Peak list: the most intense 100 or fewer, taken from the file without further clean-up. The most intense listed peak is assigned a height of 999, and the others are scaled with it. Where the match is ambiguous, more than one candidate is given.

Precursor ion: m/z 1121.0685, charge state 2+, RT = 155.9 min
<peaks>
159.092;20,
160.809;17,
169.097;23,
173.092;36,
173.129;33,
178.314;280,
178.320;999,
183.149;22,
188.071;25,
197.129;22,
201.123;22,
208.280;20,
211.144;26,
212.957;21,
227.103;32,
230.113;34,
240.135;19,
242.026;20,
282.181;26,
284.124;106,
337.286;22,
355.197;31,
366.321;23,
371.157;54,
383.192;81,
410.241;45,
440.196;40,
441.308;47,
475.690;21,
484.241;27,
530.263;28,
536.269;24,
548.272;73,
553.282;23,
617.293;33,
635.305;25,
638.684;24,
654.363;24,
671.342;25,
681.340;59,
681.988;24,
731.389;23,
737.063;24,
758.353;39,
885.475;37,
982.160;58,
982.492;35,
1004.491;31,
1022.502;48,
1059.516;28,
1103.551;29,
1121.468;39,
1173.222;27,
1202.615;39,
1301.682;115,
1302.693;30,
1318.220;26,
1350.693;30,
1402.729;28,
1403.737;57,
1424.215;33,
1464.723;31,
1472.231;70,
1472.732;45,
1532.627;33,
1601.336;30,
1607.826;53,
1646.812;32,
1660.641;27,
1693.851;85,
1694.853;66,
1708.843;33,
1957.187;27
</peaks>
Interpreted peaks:
  548.27 y5
  635.31 y6 +S
  671.34 b6
  885.48 b8 +TI
  1202.62 b11 +TCL
  1301.68 b12 +V
  1402.73 b13 +T
  1693.85 b16 +GFS
  530.26 y5-18
  617.29 y6-18
  536.27 b10-18^2
  1302.69 b12 isotope
  1694.85 b16 isotope
Candidates, best first:
1. NLRESATITCLVTGFSPADVF: very likely
Modified residues: none
Molecular formula: C99H157N25O32S
Calculated monoisotopic mass: 2240.1147 Da
Error: +3.4 ppm
Bond coverage: 7 of 20
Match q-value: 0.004
Precursor neutral mass: 2240.122 Da
Residues whose order the peaks leave open: N1-A6, T7-I8, T9-L11, G14-F15, P17-F21

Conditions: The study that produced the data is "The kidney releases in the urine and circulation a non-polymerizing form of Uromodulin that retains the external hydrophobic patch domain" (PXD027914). The biological source of the sample is Homo sapiens. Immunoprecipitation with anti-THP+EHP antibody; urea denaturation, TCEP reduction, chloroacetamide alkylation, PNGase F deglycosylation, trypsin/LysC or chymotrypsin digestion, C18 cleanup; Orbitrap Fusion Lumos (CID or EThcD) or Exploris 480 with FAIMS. Sample details: method: Orbitrap Fusion Lumos, chymotrypsin digest, EThcD. The proteins underwent chymotrypsin digestion. Fragmented using HCD.